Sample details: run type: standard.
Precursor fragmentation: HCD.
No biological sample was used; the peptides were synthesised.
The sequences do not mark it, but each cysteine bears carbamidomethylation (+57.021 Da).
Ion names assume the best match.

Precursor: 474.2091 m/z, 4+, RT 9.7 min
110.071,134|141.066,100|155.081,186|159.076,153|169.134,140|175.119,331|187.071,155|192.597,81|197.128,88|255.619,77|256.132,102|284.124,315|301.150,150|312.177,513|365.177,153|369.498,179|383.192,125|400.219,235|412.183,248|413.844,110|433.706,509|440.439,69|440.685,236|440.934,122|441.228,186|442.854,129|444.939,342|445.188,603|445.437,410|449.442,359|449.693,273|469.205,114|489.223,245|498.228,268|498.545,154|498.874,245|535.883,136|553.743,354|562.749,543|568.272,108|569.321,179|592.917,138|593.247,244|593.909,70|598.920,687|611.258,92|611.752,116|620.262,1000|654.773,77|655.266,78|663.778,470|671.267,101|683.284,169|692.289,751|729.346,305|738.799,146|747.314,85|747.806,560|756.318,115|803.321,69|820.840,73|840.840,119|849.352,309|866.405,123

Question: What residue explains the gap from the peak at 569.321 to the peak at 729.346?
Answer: Observed 160.025, residue mass 160.031, matched to cysteine (C) with carbamidomethylation.

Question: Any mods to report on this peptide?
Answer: None to report.

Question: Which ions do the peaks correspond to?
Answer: {"y1 +R": 175.119, "y2 +H": 312.177, "y4 +KE": 569.321, "y5 +C": 729.346, "y5++": 365.177, "y6 +H": 866.405, "y6++": 433.706, "y7++ +E": 498.228, "y8++ +E": 562.749, "y9++ +D": 620.262, "y9+++": 413.844, "y10++ +S": 663.778, "y10+++": 442.854, "y11++ +G": 692.289, "y12++ +Q": 756.318, "y13++ +E": 820.840, "y14++ +G": 849.352, "y15+++ +P": 598.920, "y15++++": 449.442, "b2 +VP": 197.128, "b4 +GE": 383.192, "b6 +QG": 568.272, "y7-H2O++": 489.223, "y8-H2O++": 553.743, "y9-H2O++": 611.258, "y9-NH3++": 611.752, "y10-H2O++": 654.773, "y10-NH3++": 655.266, "y11-H2O++": 683.284, "y12-H2O++": 747.314, "y12-NH3++": 747.806, "y14-NH3++": 840.840, "a2": 169.134, "int PG": 155.081, "int GE-CO": 159.076, "int GE": 187.071, "int PGE": 284.124, "int PGEQ": 412.183, "int PGEQG": 469.205, "Imm-H": 110.071, "y15++++ isotope": 449.693}

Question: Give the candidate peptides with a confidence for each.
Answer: VPGEQGSDEEHCKEHR (almost certain)